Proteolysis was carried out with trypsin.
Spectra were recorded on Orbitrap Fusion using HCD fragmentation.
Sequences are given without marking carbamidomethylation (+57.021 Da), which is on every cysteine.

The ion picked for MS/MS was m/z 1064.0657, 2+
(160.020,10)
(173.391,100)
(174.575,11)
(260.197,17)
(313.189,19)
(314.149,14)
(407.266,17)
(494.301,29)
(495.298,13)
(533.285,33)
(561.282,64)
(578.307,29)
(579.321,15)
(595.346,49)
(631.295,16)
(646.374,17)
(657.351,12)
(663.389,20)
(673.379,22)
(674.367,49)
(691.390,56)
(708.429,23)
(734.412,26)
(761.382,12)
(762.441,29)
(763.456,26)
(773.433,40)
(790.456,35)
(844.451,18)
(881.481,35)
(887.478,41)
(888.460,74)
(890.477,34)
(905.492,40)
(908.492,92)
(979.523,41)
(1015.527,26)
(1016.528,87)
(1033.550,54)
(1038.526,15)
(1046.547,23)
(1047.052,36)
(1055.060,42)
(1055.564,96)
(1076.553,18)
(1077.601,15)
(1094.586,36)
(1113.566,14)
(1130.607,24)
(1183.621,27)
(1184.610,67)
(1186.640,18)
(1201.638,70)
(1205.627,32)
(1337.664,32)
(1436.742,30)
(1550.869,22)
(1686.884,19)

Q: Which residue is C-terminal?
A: K = lysine.

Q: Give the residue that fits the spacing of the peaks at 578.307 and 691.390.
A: They sit 113.083 apart, and that matches leucine or isoleucine (L/I) (residue mass 113.084).

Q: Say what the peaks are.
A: [(260.20, "y2"), (407.27, "y3"), (494.30, "y4"), (595.35, "y5"), (708.43, "y6"), (1094.59, "y9"), (1337.66, "y11"), (1436.74, "y12"), (1686.88, "y14"), (313.19, "b3"), (578.31, "b5"), (691.39, "b6"), (790.46, "b7"), (905.49, "b8"), (1033.55, "b9"), (1130.61, "b10"), (1201.64, "b11"), (908.49, "y7-H2O"), (979.52, "y8-H2O"), (1205.63, "y10-NH3"), (561.28, "b5-NH3"), (673.38, "b6-H2O"), (674.37, "b6-NH3"), (773.43, "b7-NH3"), (887.48, "b8-H2O"), (888.46, "b8-NH3"), (1015.53, "b9-H2O"), (1016.53, "b9-NH3"), (1113.57, "b10-NH3"), (1183.62, "b11-H2O"), (1184.61, "b11-NH3"), (1055.06, "parent-H2O²⁺"), (1055.56, "parent-NH3²⁺")]

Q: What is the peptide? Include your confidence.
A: QALQHLVDQPAW(diox)ITSFLK [0.90]

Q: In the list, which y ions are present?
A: y2, y3, y4, y5, y6, y9, y11, y12 and y14.

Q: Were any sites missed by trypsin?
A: The peptide contains none.